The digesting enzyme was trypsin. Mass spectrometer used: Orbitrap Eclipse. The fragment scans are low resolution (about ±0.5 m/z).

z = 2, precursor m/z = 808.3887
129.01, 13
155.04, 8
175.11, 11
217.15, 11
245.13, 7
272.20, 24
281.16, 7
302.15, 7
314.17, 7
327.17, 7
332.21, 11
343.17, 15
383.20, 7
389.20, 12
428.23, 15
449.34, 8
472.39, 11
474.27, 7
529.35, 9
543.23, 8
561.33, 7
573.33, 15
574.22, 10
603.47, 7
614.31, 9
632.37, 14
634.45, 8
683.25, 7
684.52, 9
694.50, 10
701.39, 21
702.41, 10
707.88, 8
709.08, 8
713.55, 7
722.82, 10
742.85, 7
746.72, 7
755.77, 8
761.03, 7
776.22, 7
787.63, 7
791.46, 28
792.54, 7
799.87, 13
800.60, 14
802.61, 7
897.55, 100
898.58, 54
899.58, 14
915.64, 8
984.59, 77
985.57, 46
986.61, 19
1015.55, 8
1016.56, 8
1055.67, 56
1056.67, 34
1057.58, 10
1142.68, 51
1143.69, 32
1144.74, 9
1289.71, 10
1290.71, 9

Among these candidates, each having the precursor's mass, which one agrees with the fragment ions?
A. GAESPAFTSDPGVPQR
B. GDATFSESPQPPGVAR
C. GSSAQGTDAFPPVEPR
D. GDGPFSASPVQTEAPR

Answer: D, GDGPFSASPVQTEAPR.

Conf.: 99%
Fragment ions:
175.11  y1
272.20  y2
343.17  y3
472.39  y4
573.33  y5
701.39  y6
800.60  y7
897.55  y8
449.34  y8²⁺
984.59  y9
1055.67  y10
1142.68  y11
1289.71  y12
327.17  b4
474.27  b5
561.33  b6
632.37  b7
713.55  y14-H2O²⁺
155.04  b2-H2O
543.23  b6-H2O
614.31  b7-H2O
1015.55  a11
702.41  y6+i
898.58  y8+i
985.57  y9+i
1056.67  y10+i
1143.69  y11+i
1290.71  y12+i